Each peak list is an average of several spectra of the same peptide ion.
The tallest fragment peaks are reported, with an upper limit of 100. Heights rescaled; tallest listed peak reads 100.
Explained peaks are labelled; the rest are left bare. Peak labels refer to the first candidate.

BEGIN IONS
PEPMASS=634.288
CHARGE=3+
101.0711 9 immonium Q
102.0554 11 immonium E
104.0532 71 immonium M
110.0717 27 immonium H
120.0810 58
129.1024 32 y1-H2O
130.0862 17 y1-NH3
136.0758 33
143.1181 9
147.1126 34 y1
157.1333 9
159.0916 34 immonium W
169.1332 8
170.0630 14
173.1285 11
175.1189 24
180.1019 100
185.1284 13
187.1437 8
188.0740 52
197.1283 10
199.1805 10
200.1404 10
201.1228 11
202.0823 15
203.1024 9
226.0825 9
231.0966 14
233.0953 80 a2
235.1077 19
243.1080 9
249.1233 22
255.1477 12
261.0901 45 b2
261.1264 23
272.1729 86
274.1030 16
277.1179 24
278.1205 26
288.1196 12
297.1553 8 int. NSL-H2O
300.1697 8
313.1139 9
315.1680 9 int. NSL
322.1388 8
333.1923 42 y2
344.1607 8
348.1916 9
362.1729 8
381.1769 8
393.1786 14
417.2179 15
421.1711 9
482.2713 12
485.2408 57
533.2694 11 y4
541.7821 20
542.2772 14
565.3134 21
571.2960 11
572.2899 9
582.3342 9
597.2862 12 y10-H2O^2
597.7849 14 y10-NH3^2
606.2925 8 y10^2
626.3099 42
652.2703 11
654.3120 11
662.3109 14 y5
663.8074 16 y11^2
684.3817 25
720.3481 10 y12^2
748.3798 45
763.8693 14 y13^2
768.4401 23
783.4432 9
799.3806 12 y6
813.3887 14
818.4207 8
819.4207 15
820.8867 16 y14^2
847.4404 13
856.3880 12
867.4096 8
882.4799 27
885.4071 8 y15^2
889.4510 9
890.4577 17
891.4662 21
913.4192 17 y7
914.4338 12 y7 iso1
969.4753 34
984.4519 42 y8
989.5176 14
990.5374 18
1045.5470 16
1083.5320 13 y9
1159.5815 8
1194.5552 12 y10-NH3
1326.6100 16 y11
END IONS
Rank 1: MENSLDQVANHEAEWK (99%)
Mods: none
Chemical formula: C80H121N23O29S
Theoretical neutral mass: 1899.8421 Da
Cleavages seen: 14 of 15
Source protein: DNA topoisomerase 1 (topA, P06612)
Location: 546-561
Protein's organism: Escherichia coli

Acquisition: The sample material stems from Escherichia coli. For these spectra the fragmentation method was HCD.